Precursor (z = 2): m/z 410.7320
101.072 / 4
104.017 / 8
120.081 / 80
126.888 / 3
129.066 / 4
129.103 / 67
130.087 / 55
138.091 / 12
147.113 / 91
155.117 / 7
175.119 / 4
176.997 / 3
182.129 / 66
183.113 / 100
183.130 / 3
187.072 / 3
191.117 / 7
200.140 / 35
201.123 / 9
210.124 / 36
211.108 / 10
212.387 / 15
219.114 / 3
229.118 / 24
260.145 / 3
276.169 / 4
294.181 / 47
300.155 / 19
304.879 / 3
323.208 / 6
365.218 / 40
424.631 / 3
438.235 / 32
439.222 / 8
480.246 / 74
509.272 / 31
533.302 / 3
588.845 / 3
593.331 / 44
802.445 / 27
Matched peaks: 147.11: y_1 +K | 294.18: y_2 +F | 365.22: y_3 +A | 480.25: y_4 +D | 593.33: y_5 +I | 129.10: y_1-H2O | 130.09: y_1-NH3 | 276.17: y_2-H2O | 210.12: b_2-H2O | 211.11: b_2-NH3 | 323.21: b_3-H2O | 438.24: b_4-H2O | 439.22: b_4-NH3 | 509.27: b_5-H2O | 101.07: a_1 | 200.14: a_2 | 187.07: int(DA) | 191.12: int(AF-CO) | 201.12: int(ID-CO) | 219.11: int(AF) | 229.12: int(ID) | 300.16: int(IDA) | 120.08: immonium F
Proposed peptides:
#1 QVIDAFK (confidence 0.99)
Bond coverage: 5 of 6
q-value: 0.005
Source protein: DNA mismatch repair protein MutS (mutS, P49849)
Species: Bacillus subtilis
Observed mass: 819.449 Da
Residues the ladder does not order: Q1-V2

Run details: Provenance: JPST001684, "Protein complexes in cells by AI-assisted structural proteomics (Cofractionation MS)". Material from Bacillus subtilis subsp. subtilis str. 168 was analysed. Sample details: strain: 168. Proteolysis was carried out with trypsin. Mass spectrometer used: Q Exactive.